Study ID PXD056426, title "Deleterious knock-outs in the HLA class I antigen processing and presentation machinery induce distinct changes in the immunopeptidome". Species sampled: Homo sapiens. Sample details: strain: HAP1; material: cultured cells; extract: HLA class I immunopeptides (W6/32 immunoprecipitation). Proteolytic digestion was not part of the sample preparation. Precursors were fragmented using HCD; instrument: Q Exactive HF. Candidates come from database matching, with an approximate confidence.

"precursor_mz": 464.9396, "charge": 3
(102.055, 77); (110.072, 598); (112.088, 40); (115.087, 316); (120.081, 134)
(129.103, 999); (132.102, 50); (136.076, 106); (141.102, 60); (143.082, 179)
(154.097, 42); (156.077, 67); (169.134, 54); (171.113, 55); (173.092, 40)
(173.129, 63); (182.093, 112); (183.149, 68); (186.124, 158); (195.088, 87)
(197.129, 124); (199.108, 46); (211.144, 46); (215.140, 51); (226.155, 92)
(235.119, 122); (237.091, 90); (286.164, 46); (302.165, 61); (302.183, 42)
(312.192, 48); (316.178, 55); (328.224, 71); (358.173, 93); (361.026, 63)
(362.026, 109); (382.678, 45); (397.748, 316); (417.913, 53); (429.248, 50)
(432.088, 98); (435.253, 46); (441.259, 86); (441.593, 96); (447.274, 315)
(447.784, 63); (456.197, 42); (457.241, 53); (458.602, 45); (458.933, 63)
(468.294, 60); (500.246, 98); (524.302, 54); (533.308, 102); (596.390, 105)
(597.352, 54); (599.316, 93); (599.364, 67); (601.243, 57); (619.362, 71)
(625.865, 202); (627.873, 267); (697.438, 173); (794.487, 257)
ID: AAGKGDVPTKRPPV (confidence 0.99)
Modified residues: none
Precursor error: +6.1 ppm
Explained intensity: 36%
Bonds covered: 11 of 13
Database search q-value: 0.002
Protein: Large ribosomal subunit protein eL8 (RPL7A, P62424)
Residues: 122-135
Observed mass: 1391.797 Da
Order taken from the database: G5-D6, P13-V14
Fragment matches:
115.087 → a2+
397.748 → y7++
794.487 → y7+
625.865 → y12++
143.082 → b2+
697.438 → y6+
197.129 → y2-H2O+
182.093 → b3-H2O+
596.390 → y5+
533.308 → y10++
500.246 → b6+
441.593 → y13+++ isotope
358.173 → internal-GKGD
599.316 → b7+
441.259 → y13+++
458.933 → prec-H2O+++
468.294 → y4+
524.302 → y10-H2O++
597.352 → y11++
215.140 → y2+
312.192 → y3+
112.088 → Imm-R-NH3